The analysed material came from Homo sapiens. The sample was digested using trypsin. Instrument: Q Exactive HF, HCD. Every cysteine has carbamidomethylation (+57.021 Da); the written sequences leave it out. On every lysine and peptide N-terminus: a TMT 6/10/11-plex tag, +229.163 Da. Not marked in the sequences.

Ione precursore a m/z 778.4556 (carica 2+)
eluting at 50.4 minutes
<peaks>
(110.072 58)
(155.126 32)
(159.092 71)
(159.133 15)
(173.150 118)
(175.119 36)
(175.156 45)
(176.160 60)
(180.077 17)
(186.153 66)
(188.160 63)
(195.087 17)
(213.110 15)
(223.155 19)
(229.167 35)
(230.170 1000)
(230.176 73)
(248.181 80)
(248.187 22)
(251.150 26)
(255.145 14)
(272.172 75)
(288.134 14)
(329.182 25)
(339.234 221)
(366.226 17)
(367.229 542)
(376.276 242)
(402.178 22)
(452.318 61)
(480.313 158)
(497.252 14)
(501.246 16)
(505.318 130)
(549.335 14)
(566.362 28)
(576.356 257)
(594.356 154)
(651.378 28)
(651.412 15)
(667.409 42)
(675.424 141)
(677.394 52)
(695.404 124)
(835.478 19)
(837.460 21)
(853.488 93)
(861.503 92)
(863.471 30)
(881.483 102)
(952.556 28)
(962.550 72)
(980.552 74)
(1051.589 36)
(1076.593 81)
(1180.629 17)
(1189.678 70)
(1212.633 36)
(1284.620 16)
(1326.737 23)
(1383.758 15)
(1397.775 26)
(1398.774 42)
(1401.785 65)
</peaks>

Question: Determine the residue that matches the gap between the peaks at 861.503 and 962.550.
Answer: The difference is 101.047, which corresponds to threonine (T), residue mass 101.048.

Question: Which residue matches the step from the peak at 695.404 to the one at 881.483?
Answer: Difference 186.079, in line with tryptophan (W) (residue mass 186.079).

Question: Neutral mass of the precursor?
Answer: Computed: 1554.897 Da. Method: (m/z − 1.00728) × 2.

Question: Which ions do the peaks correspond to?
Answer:
  376.276 y1 +K
  505.318 y2 +E
  576.356 y3 +A
  675.424 y4 +V
  861.503 y5 +W
  962.550 y6 +T
  1076.593 y7 +N
  1189.678 y8 +I
  367.229 b1 +H
  480.313 b2 +I
  594.356 b3 +N
  695.404 b4 +T
  881.483 b5 +W
  980.552 b6 +V
  1051.589 b7 +A
  1180.629 b8 +E
  677.394 b4-H2O
  863.471 b5-H2O
  339.234 a1
  452.318 a2
  566.362 a3
  667.409 a4
  853.488 a5
  952.556 a6
  288.134 int(TW)
  329.182 int(INT)
  402.178 int(NTW)
  501.246 int(NTWV)
  110.072 H immonium
  159.092 W immonium
  230.170 tag ion

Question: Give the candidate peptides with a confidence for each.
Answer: HINTWVAEK
Posterior probability: 99%

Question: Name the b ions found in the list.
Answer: b1, b2, b3, b4, b5, b6, b7 and b8.

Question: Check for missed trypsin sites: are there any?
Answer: No missed cleavages.

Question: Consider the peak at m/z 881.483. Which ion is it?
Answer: You are looking at b5 at m/z 881.483, which corresponds to the first 5 residues (HINTW), charge 1+.